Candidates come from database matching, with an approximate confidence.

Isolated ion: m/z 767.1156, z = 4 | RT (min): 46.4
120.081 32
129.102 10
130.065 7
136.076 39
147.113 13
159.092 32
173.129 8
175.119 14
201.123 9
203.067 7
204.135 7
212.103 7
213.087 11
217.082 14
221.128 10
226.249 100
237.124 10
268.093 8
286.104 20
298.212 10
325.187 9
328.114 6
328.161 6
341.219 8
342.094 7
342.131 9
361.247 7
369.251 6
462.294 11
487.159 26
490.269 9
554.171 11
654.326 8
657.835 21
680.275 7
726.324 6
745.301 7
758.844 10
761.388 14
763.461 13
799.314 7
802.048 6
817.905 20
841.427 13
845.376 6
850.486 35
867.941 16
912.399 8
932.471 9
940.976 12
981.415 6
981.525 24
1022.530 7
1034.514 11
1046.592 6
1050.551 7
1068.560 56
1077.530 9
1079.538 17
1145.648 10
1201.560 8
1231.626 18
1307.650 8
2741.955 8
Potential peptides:
* EDDPDVQISWFVNNVEVHTAQTQTHR (strong)
Chemical formula: C132H197N39O46 | Intensity explained: 27% | Bonds covered: 8 of 25 | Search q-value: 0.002 | Neutral mass: 3064.433 Da | Termini: one end was not made by the enzyme | Residues whose order the peaks leave open: E1-Q7, S9-W10, F11-V12, N13-V15, E16-V17, H18-T19, A20-H25
Assignments: y1 at 175.12, y7 at 841.43, y9 at 1079.54, y11 at 1307.65, y11^2 at 654.33, y14^2 at 817.91, y16^2 at 940.98, y18^2 at 1077.53, b7 at 799.31, b8 at 912.40, b3-18 at 342.09, b5-18 at 554.17, b9-18 at 981.42, a2 at 217.08, internal-DDP at 328.11, internal-VNN at 328.16, internal-VQI at 341.22, imm. F at 120.08, imm. W at 159.09

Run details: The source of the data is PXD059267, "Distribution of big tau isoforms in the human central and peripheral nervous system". The material is from Homo sapiens. Recorded for this sample: material: spinal cord. The enzyme used for digestion was trypsin. These are HCD spectra acquired on Orbitrap Exploris 480.